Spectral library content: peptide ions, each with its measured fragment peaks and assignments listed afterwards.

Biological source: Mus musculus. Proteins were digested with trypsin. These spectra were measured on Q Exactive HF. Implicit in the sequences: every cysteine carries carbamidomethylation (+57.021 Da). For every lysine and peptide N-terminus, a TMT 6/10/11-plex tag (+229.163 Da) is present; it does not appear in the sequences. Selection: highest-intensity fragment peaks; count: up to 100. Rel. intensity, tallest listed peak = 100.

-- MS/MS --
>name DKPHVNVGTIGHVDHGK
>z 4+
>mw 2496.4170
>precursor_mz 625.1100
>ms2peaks
102.056|2.6
110.072|100.0 [immonium H]
136.076|3.6
155.082|2.7
155.126|3.0
156.123|3.7
158.136|3.9
167.093|12.3 [internal GH-CO]
173.150|5.7
175.119|11.5
176.160|7.0
186.124|3.2 [internal VN-CO]
186.153|3.8
188.160|5.3
195.088|9.6 [internal GH]
209.140|6.0 [internal HV-CO]
214.119|3.9 [internal VN]
225.098|3.3 [internal DH-CO]
230.171|75.0 [intact tag]
235.119|5.3 [internal PH]
237.135|4.0 [internal HV]
247.198|2.8
248.181|3.3
253.093|7.0 [internal DH]
273.213|6.3
285.682|17.2 [y_3 2+]
301.244|4.3
303.223|2.9
313.244|2.8
315.260|2.9
329.239|3.7
330.271|3.2
331.218|7.6
334.151|3.2
334.189|2.7 [y_4-H2O 2+]
337.734|6.1
343.195|6.1 [y_4 2+]
343.255|3.2
345.198|20.8 [b_1]
351.732|6.8 [b_2 2+]
352.162|5.0 [internal HVD]
359.213|5.4
376.276|25.4 [y_1]
383.898|6.2 [b_6 3+]
386.260|3.3
392.729|3.6 [y_5 2+]
409.184|6.0 [internal GHVD]
430.286|5.0
432.294|2.8
433.298|65.9 [y_2]
435.928|3.7 [b_8 3+]
454.790|21.6
455.323|3.8
461.258|4.3 [y_6 2+]
463.608|3.4
468.288|3.5
468.788|33.9 [b_4 2+]
473.295|2.9
489.361|3.8
489.771|3.9 [y_7 2+]
504.325|10.1
518.322|12.8 [b_5 2+]
531.337|4.0
549.344|2.8
561.345|3.6
570.357|42.3 [y_3]
574.843|3.9
575.344|30.4 [b_6 2+]
593.343|4.4
593.872|6.3
603.406|16.9
610.881|9.7
615.877|3.1 [b_7-H2O 2+]
646.362|14.5
653.389|19.0 [b_8 2+]
667.373|2.8 [y_4-H2O]
681.406|3.1
681.902|8.3
685.384|28.1 [y_4]
689.915|7.7
694.908|24.2 [b_9-H2O 2+]
702.457|7.4 [b_2]
703.914|11.2 [b_9 2+]
718.431|4.7
746.458|4.0
751.449|5.2 [b_10-H2O 2+]
779.441|2.7
780.455|3.2 [b_11-NH3 2+]
784.453|10.2 [y_5]
788.966|11.8 [b_11 2+]
819.481|3.3
905.451|3.4
906.452|4.5
920.528|3.1
936.570|3.8 [b_4]
978.536|4.7 [y_7]
1090.635|3.9
1091.634|11.5
1093.648|6.1
1094.647|7.4
Assignment confidence: 90%